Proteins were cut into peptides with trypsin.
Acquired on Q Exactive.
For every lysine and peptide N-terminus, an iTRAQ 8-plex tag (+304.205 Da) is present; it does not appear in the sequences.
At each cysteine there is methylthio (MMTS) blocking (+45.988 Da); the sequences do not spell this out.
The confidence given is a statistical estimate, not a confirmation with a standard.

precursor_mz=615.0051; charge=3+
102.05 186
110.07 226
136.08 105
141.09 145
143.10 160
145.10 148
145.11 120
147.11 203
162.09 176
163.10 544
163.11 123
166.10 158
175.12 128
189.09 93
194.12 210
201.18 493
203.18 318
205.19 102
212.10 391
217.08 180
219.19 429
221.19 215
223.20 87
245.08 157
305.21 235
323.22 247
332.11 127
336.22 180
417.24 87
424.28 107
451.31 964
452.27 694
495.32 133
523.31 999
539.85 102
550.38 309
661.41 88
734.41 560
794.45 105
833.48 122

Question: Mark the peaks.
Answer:
  451.31 y1
  550.38 y2
  794.45 y4
  452.27 b1
  523.31 b2
  734.41 b4
  833.48 b5
  661.41 y3-H2O
  424.28 a1
  495.32 a2
  189.09 internal SE-CO
  212.10 internal PN
  217.08 internal SE
  245.08 internal ED
  332.11 internal SED
  102.05 imm. E
  305.21 whole tag

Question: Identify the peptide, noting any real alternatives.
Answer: FAPNVSEDEVK
Confidence: very high
Runners-up: none in contention

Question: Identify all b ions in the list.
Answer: b1, b2, b4 and b5.